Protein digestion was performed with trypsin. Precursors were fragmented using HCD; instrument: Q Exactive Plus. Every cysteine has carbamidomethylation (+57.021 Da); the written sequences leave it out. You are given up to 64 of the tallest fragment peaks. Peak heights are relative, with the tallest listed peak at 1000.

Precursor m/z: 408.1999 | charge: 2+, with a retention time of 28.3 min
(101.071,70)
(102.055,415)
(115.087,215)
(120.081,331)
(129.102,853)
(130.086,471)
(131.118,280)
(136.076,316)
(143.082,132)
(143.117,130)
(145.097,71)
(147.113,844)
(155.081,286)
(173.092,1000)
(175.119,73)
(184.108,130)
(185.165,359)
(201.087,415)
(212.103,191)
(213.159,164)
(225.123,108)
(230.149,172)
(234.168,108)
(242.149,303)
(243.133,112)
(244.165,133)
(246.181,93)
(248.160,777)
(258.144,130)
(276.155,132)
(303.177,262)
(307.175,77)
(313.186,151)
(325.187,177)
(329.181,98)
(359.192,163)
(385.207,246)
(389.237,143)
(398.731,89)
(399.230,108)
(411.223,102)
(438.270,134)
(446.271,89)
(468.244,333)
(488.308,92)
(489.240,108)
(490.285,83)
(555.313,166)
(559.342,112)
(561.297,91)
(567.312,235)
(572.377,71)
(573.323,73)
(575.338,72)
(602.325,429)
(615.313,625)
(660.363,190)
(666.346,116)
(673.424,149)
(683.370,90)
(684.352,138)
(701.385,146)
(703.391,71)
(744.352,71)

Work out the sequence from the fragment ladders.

The precursor ion (m/z 408.1999, charge 2+) has a neutral mass of 814.385 Da.

y series from the C-terminal end, starting value H2O + H+ (19.018):
y1 147.113: +128.095 = K
y2 248.160: +101.047 = T
y3 411.223: +163.063 = Y
y4 468.244: +57.021 = G
y5 615.313: +147.069 = F
y6 744.352: +129.039 = E
Gap between the last y ion and the whole peptide (MH+): 71.04 = A

Match = AEFGYTK, mass (calc.) = 814.386 Da.

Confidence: very high, 99%
Explained peaks: 102.055 -> immonium E, 120.081 -> immonium F, 129.102 -> y1-H2O+, 130.086 -> y1-NH3+, 136.076 -> immonium Y, 147.113 -> y1+, 173.092 -> a2+, 201.087 -> b2+, 230.149 -> y2-H2O+, 248.160 -> y2+, 411.223 -> y3+, 468.244 -> y4+, 615.313 -> y5+, 744.352 -> y6+